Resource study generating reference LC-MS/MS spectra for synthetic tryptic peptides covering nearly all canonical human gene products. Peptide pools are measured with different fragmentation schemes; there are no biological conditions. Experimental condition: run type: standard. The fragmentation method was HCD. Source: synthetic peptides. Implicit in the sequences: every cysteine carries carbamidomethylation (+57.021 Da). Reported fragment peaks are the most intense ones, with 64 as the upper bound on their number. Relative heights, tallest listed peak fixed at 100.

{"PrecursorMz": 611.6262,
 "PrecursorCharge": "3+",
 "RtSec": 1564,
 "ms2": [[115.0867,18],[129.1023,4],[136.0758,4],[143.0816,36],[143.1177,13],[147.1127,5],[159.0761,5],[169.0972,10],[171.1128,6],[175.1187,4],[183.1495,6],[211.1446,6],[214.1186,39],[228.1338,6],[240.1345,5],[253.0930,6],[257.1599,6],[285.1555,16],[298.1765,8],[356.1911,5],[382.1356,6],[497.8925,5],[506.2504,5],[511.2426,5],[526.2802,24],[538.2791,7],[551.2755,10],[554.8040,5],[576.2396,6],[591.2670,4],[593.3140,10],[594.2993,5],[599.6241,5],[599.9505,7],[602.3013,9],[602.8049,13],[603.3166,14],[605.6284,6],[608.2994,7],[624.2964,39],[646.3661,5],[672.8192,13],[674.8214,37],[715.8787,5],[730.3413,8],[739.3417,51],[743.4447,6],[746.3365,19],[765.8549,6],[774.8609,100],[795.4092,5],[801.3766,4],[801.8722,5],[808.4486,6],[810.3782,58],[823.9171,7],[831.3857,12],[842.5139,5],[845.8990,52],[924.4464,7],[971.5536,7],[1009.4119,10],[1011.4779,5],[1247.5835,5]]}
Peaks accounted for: 147.1127 = y1+; 1247.5835 = y10+; 624.2964 = y10++; 674.8214 = y11++; 739.3417 = y12++; 774.8609 = y13++; 810.3782 = y14++; 845.8990 = y15++; 143.0816 = b2+; 214.1186 = b3+; 285.1555 = b4+; 356.1911 = b5+; 129.1023 = y1-H2O+; 730.3413 = y12-H2O++; 765.8549 = y13-H2O++; 801.3766 = y14-H2O++; 801.8722 = y14-NH3++; 115.0867 = a2+; 257.1599 = a4+
Matches:
  AAAAAETPEVLRECGCK	very strong, 99%
Monoisotopic mass: 1831.8557 Da | Explained intensity: 59% | Precursor neutral mass: 1831.857 Da | Order not fixed by the main ion series: P8-C16